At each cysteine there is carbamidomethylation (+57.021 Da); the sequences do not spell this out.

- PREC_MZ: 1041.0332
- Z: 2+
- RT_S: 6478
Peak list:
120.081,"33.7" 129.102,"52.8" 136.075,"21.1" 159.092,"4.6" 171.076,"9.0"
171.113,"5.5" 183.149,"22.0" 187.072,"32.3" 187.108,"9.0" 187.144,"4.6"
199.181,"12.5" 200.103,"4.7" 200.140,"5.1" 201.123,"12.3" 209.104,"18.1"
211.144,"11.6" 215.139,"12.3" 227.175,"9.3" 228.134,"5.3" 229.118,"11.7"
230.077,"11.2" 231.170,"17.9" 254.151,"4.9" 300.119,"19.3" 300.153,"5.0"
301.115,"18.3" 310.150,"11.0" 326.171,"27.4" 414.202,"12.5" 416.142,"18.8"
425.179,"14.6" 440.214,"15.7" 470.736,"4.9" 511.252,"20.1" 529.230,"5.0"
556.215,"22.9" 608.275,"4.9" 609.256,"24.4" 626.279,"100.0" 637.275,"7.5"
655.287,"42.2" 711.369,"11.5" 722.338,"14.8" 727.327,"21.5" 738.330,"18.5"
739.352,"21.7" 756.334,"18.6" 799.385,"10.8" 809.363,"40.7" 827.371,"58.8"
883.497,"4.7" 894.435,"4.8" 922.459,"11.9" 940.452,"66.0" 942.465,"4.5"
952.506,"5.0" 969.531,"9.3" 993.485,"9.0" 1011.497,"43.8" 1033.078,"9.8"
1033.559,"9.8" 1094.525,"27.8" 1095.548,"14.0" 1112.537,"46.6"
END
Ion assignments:
231.170 → y2 +IV
969.531 → y9
209.104 → b2 +AH
310.150 → b3 +T
425.179 → b4 +D
556.215 → b5 +M
655.287 → b6 +V
756.334 → b7 +T
827.371 → b8 +A
940.452 → b9 +I
1011.497 → b10 +A
1112.537 → b11 +T
952.506 → y9-NH3
637.275 → b6-H2O
738.330 → b7-H2O
809.363 → b8-H2O
922.459 → b9-H2O
993.485 → b10-H2O
1094.525 → b11-H2O
183.149 → internal PI-CO
187.072 → internal AD
199.181 → internal II-CO
201.123 → internal VT
211.144 → internal PI
227.175 → internal II
229.118 → internal ID
230.077 → internal DN
300.153 → internal ADI
301.115 → internal DNA
326.171 → internal PID
414.202 → internal IDNA
416.142 → internal DNAD
440.214 → internal PIDN
511.252 → internal PIDNA
626.279 → internal PIDNAD
Leading candidate: AHTDMVTAIATPIDNADIIV
Assignment confidence: very strong
Modifications: none
Chemical formula: C90H149N23O31S
Residues the ladder does not order: A1-H2, P12-I18, I19-V20

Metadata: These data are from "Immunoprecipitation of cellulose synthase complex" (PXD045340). Organism: Arabidopsis thaliana. Sample conditions: material: seedlings; genotype: expressing LTi6b-GFP; treatment: control bait LTi6b-GFP; time: 10 days old; extract: GFP-Trap immunoprecipitation, on-bead trypsin digest. The proteins had been digested by trypsin. Instrument used: Q Exactive. Fragmentation used: HCD.